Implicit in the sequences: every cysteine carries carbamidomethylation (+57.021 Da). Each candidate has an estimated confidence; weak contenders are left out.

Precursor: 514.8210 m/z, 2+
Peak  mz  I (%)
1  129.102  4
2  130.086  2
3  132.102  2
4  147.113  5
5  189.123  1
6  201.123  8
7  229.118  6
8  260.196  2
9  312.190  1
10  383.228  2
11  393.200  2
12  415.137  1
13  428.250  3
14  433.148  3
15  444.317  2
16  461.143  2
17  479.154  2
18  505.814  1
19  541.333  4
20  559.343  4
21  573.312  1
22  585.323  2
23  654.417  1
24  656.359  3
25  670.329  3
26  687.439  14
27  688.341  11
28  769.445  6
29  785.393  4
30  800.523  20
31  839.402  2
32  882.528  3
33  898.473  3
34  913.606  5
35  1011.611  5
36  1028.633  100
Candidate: DLIKDALLK
Posterior probability: 99%
Mods: none; Elemental formula: C47H85N11O14; Calculated monoisotopic mass: 1027.6277 Da; Backbone bonds with an ion: 8 of 8
Annotated peaks: 147.113 [y1] | 260.196 [y2] | 444.317 [y4] | 559.343 [y5] | 687.439 [y6] | 800.523 [y7] | 913.606 [y8] | 229.118 [b2] | 585.323 [b5] | 656.359 [b6] | 769.445 [b7] | 882.528 [b8] | 129.102 [y1-H2O] | 130.086 [y1-NH3] | 541.333 [y5-H2O] | 201.123 [a2] | 505.814 [prec-H2O^2] | 1028.633 [prec] | 428.250 [internal IKDA]

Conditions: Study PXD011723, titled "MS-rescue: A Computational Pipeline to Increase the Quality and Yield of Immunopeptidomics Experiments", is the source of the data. Sample: Homo sapiens. The spectra come from peptides that were not subjected to protease digestion. Instrument of acquisition: Orbitrap Fusion Lumos.